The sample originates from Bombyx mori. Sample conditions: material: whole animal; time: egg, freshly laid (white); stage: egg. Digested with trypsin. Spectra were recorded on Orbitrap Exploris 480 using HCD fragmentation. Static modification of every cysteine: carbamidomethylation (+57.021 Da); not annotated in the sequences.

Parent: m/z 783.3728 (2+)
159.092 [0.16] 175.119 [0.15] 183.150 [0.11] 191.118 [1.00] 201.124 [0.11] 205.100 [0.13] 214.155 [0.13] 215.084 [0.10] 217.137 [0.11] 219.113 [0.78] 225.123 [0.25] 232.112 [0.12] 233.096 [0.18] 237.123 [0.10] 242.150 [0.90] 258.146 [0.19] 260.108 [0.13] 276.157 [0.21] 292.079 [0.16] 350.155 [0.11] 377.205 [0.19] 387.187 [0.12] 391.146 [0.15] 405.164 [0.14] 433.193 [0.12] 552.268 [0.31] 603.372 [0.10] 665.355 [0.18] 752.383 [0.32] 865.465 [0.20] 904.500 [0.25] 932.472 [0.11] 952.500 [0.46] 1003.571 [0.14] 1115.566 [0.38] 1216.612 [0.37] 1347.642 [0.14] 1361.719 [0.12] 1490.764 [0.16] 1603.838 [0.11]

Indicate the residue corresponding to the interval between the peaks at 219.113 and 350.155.
The two peaks differ by 131.042; this matches methionine (M), residue mass 131.040.

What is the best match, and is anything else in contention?
AFMTYSLSLFEEK 0.90

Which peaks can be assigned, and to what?
a2 at 191.12, b2 at 219.11, y8 at 952.50, y9 at 1115.57, y10 at 1216.61, y6 at 752.38, y4 at 552.27, y2 at 276.16, y7 at 865.47, y2-18 at 258.15, internal MT at 233.10, y5 at 665.36, y11 at 1347.64, internal MT-28 at 205.10, b4-18 at 433.19, y3-18 at 387.19, b3 at 350.16, internal SL at 201.12, internal MT-18 at 215.08

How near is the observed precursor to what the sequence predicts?
The m/z should be 783.3814 in theory, so the error is -11.0 ppm.

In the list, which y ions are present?
y2, y4, y5, y6, y7, y8, y9, y10 and y11.